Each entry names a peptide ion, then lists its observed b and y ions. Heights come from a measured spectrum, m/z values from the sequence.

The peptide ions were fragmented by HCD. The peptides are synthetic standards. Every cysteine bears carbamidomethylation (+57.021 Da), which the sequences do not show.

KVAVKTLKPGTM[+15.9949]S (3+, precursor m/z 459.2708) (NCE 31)
106.050 -> 0.53 <y1>
228.171 -> 0.32 <b2>
253.085 -> 0.21 <y2>
263.689 -> 0.03 <b5(2+)>
299.208 -> 0.21 <b3>
314.213 -> 0.12 <b6(2+)>
354.133 -> 0.06 <y3>
370.755 -> 0.06 <b7(2+)>
398.276 -> 0.50 <b4>
425.721 -> 0.03 <y8(2+)>
434.803 -> 0.15 <b8(2+)>
489.768 -> 0.18 <y9(2+)>
508.207 -> 1.00 <y5>
511.840 -> 0.06 <b10(2+)>
526.371 -> 0.53 <b5>
562.364 -> 0.26 <b11(2+)>
574.821 -> 0.35 <y11(2+)>
624.355 -> 0.41 <y12(2+)>
635.881 -> 0.09 <b12(2+)>
636.302 -> 0.41 <y6>
740.503 -> 0.15 <b7>
749.386 -> 0.38 <y7>
850.434 -> 0.32 <y8>
868.598 -> 0.03 <b8>
978.529 -> 0.06 <y9>

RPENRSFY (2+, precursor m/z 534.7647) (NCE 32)
182.081 -> 0.31 <y1>
254.161 -> 0.16 <b2>
327.178 -> 0.31 <b5(2+)>
329.150 -> 0.13 <y2>
370.694 -> 0.19 <b6(2+)>
383.204 -> 0.24 <b3>
444.228 -> 0.31 <b7(2+)>
456.714 -> 0.23 <y7(2+)>
497.247 -> 0.09 <b4>
572.283 -> 0.04 <y4>
686.326 -> 0.44 <y5>
815.368 -> 0.20 <y6>
912.421 -> 1.00 <y7>

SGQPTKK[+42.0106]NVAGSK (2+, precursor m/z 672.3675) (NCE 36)
145.061 -> 0.38 <b2>
147.113 -> 0.22 <y1>
234.145 -> 0.25 <y2>
273.119 -> 0.30 <b3>
291.166 -> 0.43 <y3>
362.203 -> 0.34 <y4>
437.261 -> 0.12 <y8(2+)>
442.235 -> 0.03 <b8(2+)>
461.272 -> 0.07 <y5>
487.785 -> 0.13 <y9(2+)>
536.311 -> 0.79 <y10(2+)>
575.315 -> 0.24 <y6>
745.420 -> 0.39 <y7>
769.420 -> 0.04 <b7>
873.515 -> 0.24 <y8>
883.463 -> 0.11 <b8>
974.563 -> 0.34 <y9>
1071.616 -> 1.00 <y10>

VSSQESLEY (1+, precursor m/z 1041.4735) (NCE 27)
187.108 -> 0.30 <b2>
274.140 -> 0.05 <b3>
311.124 -> 0.18 <y2>
402.198 -> 0.50 <b4>
424.208 -> 0.07 <y3>
511.240 -> 0.06 <y4>
531.241 -> 1.00 <b5>
618.273 -> 0.50 <b6>
640.282 -> 0.11 <y5>
731.357 -> 0.59 <b7>
768.341 -> 0.07 <y6>
855.373 -> 0.04 <y7>
860.400 -> 0.42 <b8>
942.405 -> 0.02 <y8>

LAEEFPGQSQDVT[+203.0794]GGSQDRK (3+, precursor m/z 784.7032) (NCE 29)
185.128 -> 0.62 <b2>
303.214 -> 0.33 <y2>
314.171 -> 0.32 <b3>
418.241 -> 0.03 <y3>
443.214 -> 0.43 <b4>
590.282 -> 0.26 <b5>
633.331 -> 0.03 <y5>
687.335 -> 0.04 <b6>
690.353 -> 0.05 <y6>
740.847 -> 0.02 <y12(2+)>
747.374 -> 0.16 <y7>
833.387 -> 0.04 <y14(2+)>
872.415 -> 0.06 <b8>
881.914 -> 1.00 <y15(2+)>
955.448 -> 0.29 <y16(2+)>
959.447 -> 0.03 <b9>
1019.969 -> 0.12 <y17(2+)>
1051.501 -> 0.03 <y8>
1084.491 -> 0.11 <y18(2+)>
1120.009 -> 0.05 <y19(2+)>
1150.570 -> 0.03 <y9>
1202.532 -> 0.03 <b11>
1301.601 -> 0.02 <b12>

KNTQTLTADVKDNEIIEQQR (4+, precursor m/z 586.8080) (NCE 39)
175.119 -> 0.44 <y1>
287.153 -> 0.02 <b5(2+)>
303.178 -> 0.11 <y2>
337.185 -> 0.03 <y5(2+)>
344.193 -> 0.09 <b3>
394.219 -> 0.03 <b7(2+)>
431.236 -> 0.43 <y3>
472.251 -> 0.08 <b4>
520.262 -> 0.02 <b14(3+)>
560.279 -> 0.91 <y4>
573.299 -> 0.22 <b5>
636.831 -> 0.07 <y10(2+)>
658.346 -> 0.05 <b12(2+)>
673.363 -> 1.00 <y5>
686.383 -> 0.14 <b6>
715.368 -> 0.05 <b13(2+)>
779.397 -> 0.03 <y13(2+)>
779.889 -> 0.06 <b14(2+)>
786.447 -> 0.15 <y6>
787.431 -> 0.11 <b7>
858.468 -> 0.05 <b8>
915.489 -> 0.04 <y7>
973.495 -> 0.10 <b9>
1029.532 -> 0.08 <y8>
1072.563 -> 0.07 <b10>
1144.559 -> 0.13 <y9>
1272.654 -> 0.06 <y10>